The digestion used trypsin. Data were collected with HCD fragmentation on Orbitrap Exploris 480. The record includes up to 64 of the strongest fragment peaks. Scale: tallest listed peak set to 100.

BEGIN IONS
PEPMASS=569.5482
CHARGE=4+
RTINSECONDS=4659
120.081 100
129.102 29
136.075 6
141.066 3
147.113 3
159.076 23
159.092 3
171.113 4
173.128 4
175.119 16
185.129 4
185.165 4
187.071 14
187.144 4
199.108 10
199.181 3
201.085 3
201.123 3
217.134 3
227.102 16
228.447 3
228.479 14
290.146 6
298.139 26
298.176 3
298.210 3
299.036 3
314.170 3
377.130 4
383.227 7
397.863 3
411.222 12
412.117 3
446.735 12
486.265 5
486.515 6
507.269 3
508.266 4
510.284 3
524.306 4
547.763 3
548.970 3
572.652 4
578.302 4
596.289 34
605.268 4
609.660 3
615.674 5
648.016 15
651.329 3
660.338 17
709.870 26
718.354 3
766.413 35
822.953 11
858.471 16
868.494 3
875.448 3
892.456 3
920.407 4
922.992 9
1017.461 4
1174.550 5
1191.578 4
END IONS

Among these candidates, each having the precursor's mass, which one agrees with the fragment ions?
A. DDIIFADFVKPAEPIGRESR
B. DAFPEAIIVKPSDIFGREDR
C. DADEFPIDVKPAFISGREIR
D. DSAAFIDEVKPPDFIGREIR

B (DAFPEAIIVKPSDIFGREDR). b and y ions matched in the spectrum: 1 for A, 19 for B, 3 for C and 1 for D.

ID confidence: secure, 99%
Peaks accounted for: 175.119 y(1)+, 290.146 y(2)+, 892.456 y(7)+, 446.735 y(7)++, 547.763 y(9)++, 1191.578 y(10)+, 596.289 y(10)++, 397.863 y(10)+++, 660.338 y(11)++, 709.870 y(12)++, 766.413 y(13)++, 822.953 y(14)++, 548.970 y(14)+++, 858.471 y(15)++, 572.652 y(15)+++, 922.992 y(16)++, 615.674 y(16)+++, 648.016 y(17)+++, 486.265 y(17)++++, 187.071 b(2)+, 1174.550 y(10)-NH3+, 651.329 y(11)-H2O++, 159.076 a(2)+, 185.129 int. AI, 199.108 int. PE-CO, 201.085 int. EA, 227.102 int. PE, 298.139 int. PEA, 298.210 int. AII, 314.170 int. EAI, 411.222 int. PEAI, 524.306 int. PEAII, 120.081 imm. F, 486.515 y(17)++++ iso1